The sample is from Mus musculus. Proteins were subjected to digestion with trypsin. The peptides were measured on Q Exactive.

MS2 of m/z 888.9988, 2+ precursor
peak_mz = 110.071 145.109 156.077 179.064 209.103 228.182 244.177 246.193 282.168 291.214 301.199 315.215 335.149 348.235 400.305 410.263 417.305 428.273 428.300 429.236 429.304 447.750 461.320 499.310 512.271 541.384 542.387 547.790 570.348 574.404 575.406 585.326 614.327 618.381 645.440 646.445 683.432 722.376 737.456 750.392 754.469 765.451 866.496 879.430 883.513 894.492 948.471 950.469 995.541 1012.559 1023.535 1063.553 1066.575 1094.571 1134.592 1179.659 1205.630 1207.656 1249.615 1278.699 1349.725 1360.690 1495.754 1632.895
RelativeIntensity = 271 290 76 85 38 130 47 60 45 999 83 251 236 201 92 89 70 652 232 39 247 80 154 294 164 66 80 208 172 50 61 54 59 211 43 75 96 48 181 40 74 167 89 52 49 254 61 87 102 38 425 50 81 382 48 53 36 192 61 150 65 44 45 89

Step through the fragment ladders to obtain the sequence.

Given a precursor m/z of 888.9988 and a charge of 2+, the neutral mass equals 1775.983 Da.

y series | from C-terminus | start H2O + H+ (19.018):
y1 291.214: +272.196 = K(+144.10)
y2 428.273: +137.059 = H
y3 499.310: +71.037 = A
y4 570.348: +71.038 = A
y5 683.432: +113.084 = L/I
y6 754.469: +71.037 = A
y7 883.513: +129.044 = E
y8 1012.559: +129.046 = E
y ion 1360.690: +348.131 = a gap, left open
Gap between the last y ion and the whole peptide (MH+): 416.30 = K(+144.10) with the terminal +144.10

b ions: N-terminus first, starting mass one proton (1.007):
b1 417.305: +416.298 = K(+144.10) with the terminal +144.10
b3 618.381: +201.076 = a mass that would fit N + S
b4 765.451: +147.070 = F
b5 894.492: +129.041 = E
b6 1023.535: +129.043 = E
b7 1094.571: +71.036 = A
b8 1207.656: +113.085 = L/I
b9 1278.699: +71.043 = A
b10 1349.725: +71.026 = A
Beyond the last b ion, up to the whole peptide (MH+, less water): 409.25 = a mass that would fit H + K(+144.10)

Putting the steps together: [+144.1021]-K[+144.1021][201.076]FEEALAAHK[+144.1021]. This is not a full sequence. L = Leu or Ile.

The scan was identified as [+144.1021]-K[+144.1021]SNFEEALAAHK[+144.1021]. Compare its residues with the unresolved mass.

201.076 = SN (calculated 201.075)
The peptide's calculated mass is 1775.990 Da.

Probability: 99%
Fragment assignments: 291.214 is y1, 428.273 is y2, 499.310 is y3, 570.348 is y4, 683.432 is y5, 754.469 is y6, 883.513 is y7, 1012.559 is y8, 1360.690 is y11, 417.305 is b1, 618.381 is b3, 765.451 is b4, 894.492 is b5, 1023.535 is b6, 512.271 is b6^2+, 1094.571 is b7, 547.790 is b7^2+, 1207.656 is b8, 1278.699 is b9, 1349.725 is b10, 410.263 is y2-H2O, 737.456 is a4, 866.496 is a5, 995.541 is a6, 1066.575 is a7, 1179.659 is a8, 209.103 is AH internal, 110.071 is immonium H, 145.109 is whole tag